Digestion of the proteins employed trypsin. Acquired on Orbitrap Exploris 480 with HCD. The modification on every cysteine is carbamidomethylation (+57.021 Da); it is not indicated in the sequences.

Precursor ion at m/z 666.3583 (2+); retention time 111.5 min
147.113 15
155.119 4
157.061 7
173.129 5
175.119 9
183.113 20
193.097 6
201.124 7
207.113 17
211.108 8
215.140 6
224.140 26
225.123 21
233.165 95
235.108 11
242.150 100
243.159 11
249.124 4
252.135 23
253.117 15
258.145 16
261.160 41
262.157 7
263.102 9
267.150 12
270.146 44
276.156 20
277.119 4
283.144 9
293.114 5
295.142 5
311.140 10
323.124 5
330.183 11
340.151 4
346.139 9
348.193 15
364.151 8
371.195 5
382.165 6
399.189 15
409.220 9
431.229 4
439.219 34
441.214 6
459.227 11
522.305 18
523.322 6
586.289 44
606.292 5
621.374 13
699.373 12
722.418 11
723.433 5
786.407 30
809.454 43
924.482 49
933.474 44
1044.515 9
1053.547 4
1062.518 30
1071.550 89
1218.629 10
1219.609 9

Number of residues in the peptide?
The peptide has 11 residues.

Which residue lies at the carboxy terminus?
Arginine, symbol R.

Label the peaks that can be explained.
175.119 y(1), 233.165 a(2), 261.160 b(2), 330.183 int. LFS-H2O, 348.193 int. LFS, 409.220 y(3), 522.305 y(4), 621.374 y(5), 722.418 y(6), 809.454 y(7), 924.482 y(8), 1053.547 y(9)-H2O, 1071.550 y(9), 1218.629 y(10)

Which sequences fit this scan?
* LFFDSTVLFSR: 90%

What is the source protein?
Glutathione S-transferase 10 (100141446, B0LB15), residues 99 to 109.

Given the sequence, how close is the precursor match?
By calculation the m/z is 666.3533, which means an error of +7.4 ppm.

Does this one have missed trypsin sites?
There are none.

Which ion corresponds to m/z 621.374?
Identity of m/z 621.374: y(5) - the last 5 residues (VLFSR), charge 1+.